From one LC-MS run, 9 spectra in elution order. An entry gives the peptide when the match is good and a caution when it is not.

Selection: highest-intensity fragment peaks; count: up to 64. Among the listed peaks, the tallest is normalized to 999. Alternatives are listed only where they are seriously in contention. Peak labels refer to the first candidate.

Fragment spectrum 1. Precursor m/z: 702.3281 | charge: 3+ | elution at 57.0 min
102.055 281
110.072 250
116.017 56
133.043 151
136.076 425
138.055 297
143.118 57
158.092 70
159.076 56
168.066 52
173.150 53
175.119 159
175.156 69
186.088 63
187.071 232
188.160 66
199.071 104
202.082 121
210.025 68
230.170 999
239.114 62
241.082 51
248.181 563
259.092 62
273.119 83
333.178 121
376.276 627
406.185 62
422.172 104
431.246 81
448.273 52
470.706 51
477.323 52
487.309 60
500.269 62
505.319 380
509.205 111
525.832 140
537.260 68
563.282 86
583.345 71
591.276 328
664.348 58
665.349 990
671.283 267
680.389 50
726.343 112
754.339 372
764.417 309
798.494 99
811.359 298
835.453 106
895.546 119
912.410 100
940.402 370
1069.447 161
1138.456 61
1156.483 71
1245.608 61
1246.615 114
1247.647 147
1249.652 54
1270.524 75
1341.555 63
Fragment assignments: 376.276: y1 +K(tmt), 505.319: y2 +E, 665.349: y3 +C(cam), 333.178: y3^2+, 764.417: y4 +V, 835.453: y5 +A, 431.246: b2 +(tmt)-SN, 591.276: b3 +C(cam), 754.339: b4 +Y, 811.359: b5 +G, 940.402: b6 +E, 1069.447: b7 +E, 1156.483: b8 +S, 1270.524: b9 +N, 1341.555: b10 +A, 487.309: y2-H2O, 563.282: a3, 726.343: a4, 912.410: a6, 158.092: NA-CO internal, 159.076: GE-CO internal, 186.088: NA internal, 187.071: GE internal, 202.082: SN internal, 241.082: EE-H2O internal, 259.092: EE internal, 273.119: SNA internal, 102.055: imm. E, 133.043: imm. C(cam), 136.076: imm. Y, 230.170: intact tag
Suggested sequence: (tmt)-SNC(cam)YGEESNAVC(cam)EK(tmt)
Certainty: 0.99
Alternatives: none

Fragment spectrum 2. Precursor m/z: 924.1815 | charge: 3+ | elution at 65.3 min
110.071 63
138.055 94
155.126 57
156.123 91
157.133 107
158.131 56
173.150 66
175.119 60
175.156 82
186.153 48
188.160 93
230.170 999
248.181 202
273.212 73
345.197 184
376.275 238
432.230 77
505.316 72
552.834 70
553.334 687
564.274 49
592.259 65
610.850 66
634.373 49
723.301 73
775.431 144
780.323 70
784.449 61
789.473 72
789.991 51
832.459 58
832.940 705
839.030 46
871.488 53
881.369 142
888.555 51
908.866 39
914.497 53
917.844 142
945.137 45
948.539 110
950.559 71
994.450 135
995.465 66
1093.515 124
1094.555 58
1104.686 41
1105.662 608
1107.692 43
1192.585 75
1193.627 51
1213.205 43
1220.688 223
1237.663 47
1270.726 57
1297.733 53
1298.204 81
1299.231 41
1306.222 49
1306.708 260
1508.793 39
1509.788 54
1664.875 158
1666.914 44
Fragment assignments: 376.275: y1 +K(tmt), 505.316: y2 +E, 1105.662: y6, 553.334: y6^2+, 1220.688: y7 +N(deam), 610.850: y7^2+, 789.473: y8^2+ +K(tmt), 888.555: y10^2+ +VV, 345.197: b1 +(tmt)-D, 432.230: b2 +S, 592.259: b3 +C(cam), 723.301: b4 +M, 780.323: b5 +G, 881.369: b6 +T, 994.450: b7 +L, 1093.515: b8 +V, 1192.585: b9 +V, 775.431: b10^2+ +K(tmt), 1664.875: b11 +N(deam), 832.940: b11^2+, 917.844: p-H2O^3+, 230.170: intact tag
Suggested sequence: (tmt)-DSC(cam)MGTLVVK(tmt)N(deam)GGK(tmt)EEK(tmt) as its M+1 isotope
Certainty: 0.90
Alternatives: none

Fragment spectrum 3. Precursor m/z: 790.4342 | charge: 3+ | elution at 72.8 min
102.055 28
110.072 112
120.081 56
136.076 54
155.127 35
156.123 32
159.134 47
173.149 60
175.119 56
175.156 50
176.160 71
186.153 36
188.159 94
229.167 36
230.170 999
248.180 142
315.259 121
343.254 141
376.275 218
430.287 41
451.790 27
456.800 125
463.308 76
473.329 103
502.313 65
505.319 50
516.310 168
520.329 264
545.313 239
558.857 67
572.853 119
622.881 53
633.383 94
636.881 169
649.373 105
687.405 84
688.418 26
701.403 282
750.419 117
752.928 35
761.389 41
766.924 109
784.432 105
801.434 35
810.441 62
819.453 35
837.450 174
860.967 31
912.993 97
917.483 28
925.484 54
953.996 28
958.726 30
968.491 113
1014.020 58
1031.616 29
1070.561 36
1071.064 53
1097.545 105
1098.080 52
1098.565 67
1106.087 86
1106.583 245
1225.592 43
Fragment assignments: 376.275: y1 +K(tmt), 463.308: y2 +S, 520.329: y3 +G, 649.373: y4 +E, 750.419: y5 +T, 837.450: y6 +S, 968.491: y7 +M, 1225.592: y9 +QE, 912.993: y12^2+ +K(tmt)EL, 1014.020: y14^2+ +SD, 343.254: b1 +(tmt)-I, 430.287: b2 +S, 545.313: b3 +D, 451.790: b4^2+ +K(tmt), 1031.616: b5 +E, 516.310: b5^2+, 572.853: b6^2+ +L, 636.881: b7^2+ +Q, 701.403: b8^2+ +E, 766.924: b9^2+ +M, 810.441: b10^2+ +S, 860.967: b11^2+ +T, 925.484: b12^2+ +E, 953.996: b13^2+ +G, 502.313: y3-H2O, 801.434: b10-H2O^2+, 315.259: a1, 784.432: p-H2O^3+, 102.055: imm. E, 230.170: intact tag
Suggested sequence: (tmt)-ISDK(tmt)ELQEMSTEGSK(tmt)
Certainty: 0.99
Alternatives: none

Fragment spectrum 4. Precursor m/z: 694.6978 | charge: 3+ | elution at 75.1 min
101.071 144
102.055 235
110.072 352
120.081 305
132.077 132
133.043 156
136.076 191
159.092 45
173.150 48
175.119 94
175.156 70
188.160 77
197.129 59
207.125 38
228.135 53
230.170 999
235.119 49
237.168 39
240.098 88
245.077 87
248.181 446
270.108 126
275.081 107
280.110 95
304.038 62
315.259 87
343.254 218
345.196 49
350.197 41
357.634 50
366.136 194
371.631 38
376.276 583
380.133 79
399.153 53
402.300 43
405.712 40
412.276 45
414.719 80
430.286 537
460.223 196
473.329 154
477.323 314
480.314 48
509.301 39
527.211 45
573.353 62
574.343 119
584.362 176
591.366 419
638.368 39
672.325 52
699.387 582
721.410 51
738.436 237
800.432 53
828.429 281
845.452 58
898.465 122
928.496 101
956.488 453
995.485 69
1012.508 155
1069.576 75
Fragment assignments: 376.276: y1 +K(tmt), 477.323: y2 +T, 591.366: y3 +N, 738.436: y4 +F, 898.465: y5 +C(cam), 1012.508: y6 +N, 343.254: b1 +(tmt)-L, 430.286: b2 +S, 584.362: b4 +PG, 699.387: b5 +D, 828.429: b6 +E, 956.488: b7 +Q, 1069.576: b8 +I, 573.353: y3-H2O, 574.343: y3-NH3, 721.410: y4-NH3, 995.485: y6-NH3, 412.276: b2-H2O, 315.259: a1, 800.432: a6, 928.496: a7, 228.135: IN internal, 245.077: DE internal, 270.108: PGD internal, 275.081: NC(cam) internal, 399.153: PGDE internal, 527.211: PGDEQ internal, 101.071: imm. Q, 102.055: imm. E, 120.081: imm. F, 133.043: imm. C(cam), 230.170: intact tag
Suggested sequence: (tmt)-LSPGDEQINC(cam)FNTK(tmt) as its M+1 isotope
Certainty: 0.99
Alternatives: none

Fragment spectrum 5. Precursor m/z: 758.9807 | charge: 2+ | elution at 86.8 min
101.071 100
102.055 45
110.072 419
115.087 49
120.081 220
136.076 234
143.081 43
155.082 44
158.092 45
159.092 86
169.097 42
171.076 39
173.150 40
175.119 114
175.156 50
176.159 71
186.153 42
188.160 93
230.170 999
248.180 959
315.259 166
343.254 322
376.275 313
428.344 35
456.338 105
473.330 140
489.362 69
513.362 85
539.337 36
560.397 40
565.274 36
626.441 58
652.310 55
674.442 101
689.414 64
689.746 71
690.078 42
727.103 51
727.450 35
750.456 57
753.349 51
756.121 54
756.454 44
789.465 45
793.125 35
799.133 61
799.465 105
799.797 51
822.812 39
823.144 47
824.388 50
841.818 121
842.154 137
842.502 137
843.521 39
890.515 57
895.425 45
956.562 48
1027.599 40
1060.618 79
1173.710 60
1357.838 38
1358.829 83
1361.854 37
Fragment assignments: 376.275: y1 +K(tmt), 489.362: y2 +L, 560.397: y3 +A, 674.442: y4 +N, 789.465: y5 +D, 890.515: y6 +T, 1060.618: y8 +GL, 1173.710: y9 +I, 343.254: b1 +(tmt)-L, 456.338: b2 +I, 513.362: b3 +G, 626.441: b4 +L, 956.562: b7 +TDN, 1027.599: b8 +A, 315.259: a1, 428.344: a2, 230.170: intact tag
Suggested sequence: (tmt)-LIGLTDNALK(tmt) as its M+1 isotope
Certainty: 0.99
Alternatives: none

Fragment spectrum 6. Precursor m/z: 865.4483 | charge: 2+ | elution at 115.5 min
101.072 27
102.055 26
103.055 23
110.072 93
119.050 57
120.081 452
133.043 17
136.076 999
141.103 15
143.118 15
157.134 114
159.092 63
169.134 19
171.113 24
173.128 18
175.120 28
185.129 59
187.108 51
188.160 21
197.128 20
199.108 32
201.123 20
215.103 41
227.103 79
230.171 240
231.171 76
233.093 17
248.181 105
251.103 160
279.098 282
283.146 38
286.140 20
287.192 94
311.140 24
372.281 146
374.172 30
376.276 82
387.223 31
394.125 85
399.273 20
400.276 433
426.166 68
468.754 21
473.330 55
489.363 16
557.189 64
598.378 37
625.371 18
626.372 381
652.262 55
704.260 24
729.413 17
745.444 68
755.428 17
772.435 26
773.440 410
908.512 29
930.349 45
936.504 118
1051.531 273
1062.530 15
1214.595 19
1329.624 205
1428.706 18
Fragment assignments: 231.171: y2 +LV, 287.192: b1 +(tmt)-G, 400.276: b2 +I, 626.372: b4 +PE, 773.440: b5 +F, 936.504: b6 +Y, 1051.531: b7 +D, 1214.595: b8 +Y, 1329.624: b9 +D, 755.428: b5-H2O, 372.281: a2, 598.378: a4, 745.444: a5, 908.512: a6, 143.118: VA-CO internal, 157.134: AL-CO internal, 171.113: VA internal, 185.129: AL internal, 187.108: DV-CO internal, 199.108: PE-CO internal, 215.103: DV internal, 227.103: PE internal, 251.103: YD-CO internal, 279.098: YD internal, 283.146: FY-CO internal, 286.140: DVA internal, 311.140: FY internal, 374.172: PEF internal, 394.125: DYD internal, 426.166: FYD internal, 557.189: YDYD internal, 652.262: PEFYD internal, 102.055: imm. E, 120.081: imm. F, 136.076: imm. Y, 230.171: intact tag
Suggested sequence: (tmt)-GIPEFYDYDVALV
Certainty: 0.99
Alternatives: none

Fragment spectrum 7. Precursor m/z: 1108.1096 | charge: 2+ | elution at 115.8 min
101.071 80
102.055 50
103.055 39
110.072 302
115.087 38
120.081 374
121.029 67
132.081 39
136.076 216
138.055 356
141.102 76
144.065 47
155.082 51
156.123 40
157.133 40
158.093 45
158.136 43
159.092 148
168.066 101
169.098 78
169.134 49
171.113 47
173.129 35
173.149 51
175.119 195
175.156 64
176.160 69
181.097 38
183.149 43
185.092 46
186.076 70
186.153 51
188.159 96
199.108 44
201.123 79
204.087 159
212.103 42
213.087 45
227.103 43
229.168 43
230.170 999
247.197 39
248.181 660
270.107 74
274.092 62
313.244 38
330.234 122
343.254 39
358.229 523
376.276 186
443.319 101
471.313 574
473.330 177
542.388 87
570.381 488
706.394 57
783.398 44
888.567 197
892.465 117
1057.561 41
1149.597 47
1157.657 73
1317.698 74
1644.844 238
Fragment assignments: 175.119: y1 +R, 888.567: y7, 1317.698: y11, 1644.844: y14 +PTE, 358.229: b1 +(tmt)-Q, 471.313: b2 +L, 570.381: b3 +V, 1057.561: b7, 158.093: y1-NH3, 330.234: a1, 443.319: a2, 542.388: a3, 270.107: PGD internal, 101.071: imm. Q, 102.055: imm. E, 120.081: imm. F, 230.170: intact tag
Suggested sequence: (tmt)-QLVPTEC(cam)PGDLLFNLLR as its M+1 isotope
Certainty: 0.80
Alternatives: none of these [0.20]

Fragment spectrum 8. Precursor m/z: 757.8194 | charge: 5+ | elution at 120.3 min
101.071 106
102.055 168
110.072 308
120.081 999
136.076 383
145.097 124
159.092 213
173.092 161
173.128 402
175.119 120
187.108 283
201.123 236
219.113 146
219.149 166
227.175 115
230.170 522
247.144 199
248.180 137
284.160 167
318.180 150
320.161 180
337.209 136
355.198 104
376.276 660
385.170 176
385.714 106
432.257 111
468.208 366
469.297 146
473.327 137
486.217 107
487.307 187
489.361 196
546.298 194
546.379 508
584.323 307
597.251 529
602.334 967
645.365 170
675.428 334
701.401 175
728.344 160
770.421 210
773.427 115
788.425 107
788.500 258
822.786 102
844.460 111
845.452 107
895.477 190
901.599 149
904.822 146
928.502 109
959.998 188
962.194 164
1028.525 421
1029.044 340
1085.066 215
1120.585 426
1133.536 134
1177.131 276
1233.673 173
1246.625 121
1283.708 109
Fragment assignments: 175.119: y1 +R, 432.257: y4 +SLG, 546.298: y5 +N, 645.365: y6 +V, 773.427: y7 +Q, 844.460: y8 +A, 1133.536: y10 +C(cam)E, 1246.625: y11 +I, 895.477: y14^2+ +AK(tmt)D, 959.998: y15^2+ +E, 1028.525: y16^2+ +H, 1085.066: y17^2+ +L, 1120.585: y18^2+ +A, 1177.131: y19^2+ +I, 1233.673: y20^2+ +L, 822.786: y20^3+, 904.822: y22^3+ +FV, 928.502: y23^3+ +A, 962.194: y24^3+ +T, 487.307: b2 +EK(tmt), 602.334: b3 +D, 701.401: b4 +V, 788.425: b5 +S, 469.297: b2-H2O, 584.323: b3-H2O, 770.421: b5-H2O, 385.714: b5-H2O^2+, 102.055: a1, 145.097: TA-CO internal, 173.092: TA internal, 173.128: SL-CO internal, 187.108: VS internal, 201.123: SL internal, 219.113: AF internal, 219.149: FV-CO internal, 227.175: LI internal, 247.144: FV internal, 318.180: AFV internal, 320.161: TAF internal, 101.071: imm. Q, 110.072: imm. H, 120.081: imm. F, 230.170: intact tag
Suggested sequence: EK(tmt)DVSLTAFVLIALHEAK(tmt)DIC(cam)EAQVNSLGR
Certainty: 0.99
Alternatives: none

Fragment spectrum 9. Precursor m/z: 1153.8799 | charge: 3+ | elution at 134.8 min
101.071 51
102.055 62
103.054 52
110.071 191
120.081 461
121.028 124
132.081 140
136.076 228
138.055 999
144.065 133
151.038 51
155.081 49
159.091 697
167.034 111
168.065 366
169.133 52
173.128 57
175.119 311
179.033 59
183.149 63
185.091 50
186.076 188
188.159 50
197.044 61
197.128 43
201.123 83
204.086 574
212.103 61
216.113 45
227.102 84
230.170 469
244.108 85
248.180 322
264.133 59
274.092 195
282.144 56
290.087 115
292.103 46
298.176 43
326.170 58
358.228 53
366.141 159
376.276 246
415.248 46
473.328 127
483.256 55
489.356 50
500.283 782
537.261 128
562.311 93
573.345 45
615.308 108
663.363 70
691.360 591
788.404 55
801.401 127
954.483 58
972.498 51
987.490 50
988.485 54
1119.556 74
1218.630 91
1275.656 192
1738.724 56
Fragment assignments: 175.119: y1 +R, 500.283: y4 +PLD, 615.308: y5 +D, 801.401: y7 +SV, 987.490: y8 +W, 1738.724: y14, 358.228: b1 +(tmt)-Q, 415.248: b2 +G, 562.311: b3 +F, 691.360: b4 +E, 788.404: b5 +P, 972.498: b7 +PS, 1119.556: b8 +F, 1218.630: b9 +V, 1275.656: b10 +G, 483.256: y4-NH3, 954.483: b7-H2O, 663.363: a4, 185.091: PS internal, 216.113: GW-CO internal, 227.102: EP internal, 244.108: GW internal, 264.133: PPS-H2O internal, 282.144: PPS internal, 326.170: DPL internal, 101.071: imm. Q, 102.055: imm. E, 120.081: imm. F, 136.076: imm. Y, 159.091: imm. W, 230.170: intact tag, 988.485: y8 isotope
Suggested sequence: (tmt)-QGFEPPSFVGWFLGWDDN(deam)YWSVDPLDR
Certainty: 0.50
Alternatives: (tmt)-QGFEPPSFVGWFLGWDDNYWSVDPLDR as its M+1 isotope [0.30]; none of these [0.20]

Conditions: This sample is of Bos taurus origin. Naturally occurring bovine mastitis was studied by quantifying milk and serum proteome changes in healthy cows, cows with subclinical mastitis and cows with clinical mastitis. Samples from individual cows were TMT sixplex labelled together with a pooled internal standard and analysed by shotgun LC-MS/MS; these runs are the serum sets. The sample: material: serum. Proteolysis was carried out with trypsin. Instrument of acquisition: Q Exactive.